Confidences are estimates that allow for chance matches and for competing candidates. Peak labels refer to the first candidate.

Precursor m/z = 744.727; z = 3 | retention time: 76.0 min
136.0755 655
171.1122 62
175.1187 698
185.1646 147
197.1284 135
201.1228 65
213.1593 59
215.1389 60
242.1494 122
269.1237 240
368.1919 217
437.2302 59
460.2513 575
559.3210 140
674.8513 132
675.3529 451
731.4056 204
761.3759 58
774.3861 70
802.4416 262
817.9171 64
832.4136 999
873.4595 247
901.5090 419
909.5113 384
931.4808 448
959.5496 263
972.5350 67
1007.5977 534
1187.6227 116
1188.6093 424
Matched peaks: 175.1187: y1, 185.1646: int(LV-CO), 197.1284: int(VP), 213.1593: int(LV), 437.2302: b8^2, 460.2513: y4, 559.3210: y5, 774.3861: b7, 832.4136: y8, 873.4595: b8, 931.4808: y9, 972.5350: b9, 1188.6093: b11
Leading candidate: ARDGQVFVVSELVSGEVPSTR
Estimated confidence: 0.90
Modified residues: none
Elemental formula: C96H158N28O33
Calculated monoisotopic mass: 2231.1546 Da
Bond coverage: 9 of 20

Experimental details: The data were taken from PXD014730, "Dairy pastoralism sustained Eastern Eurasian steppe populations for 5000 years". Sample conditions: organism: Homo sapiens (ancient); material: dental calculus; extract: demineralized, SP3 protein extraction. The enzyme used for digestion was trypsin. The instrument used was Q Exactive.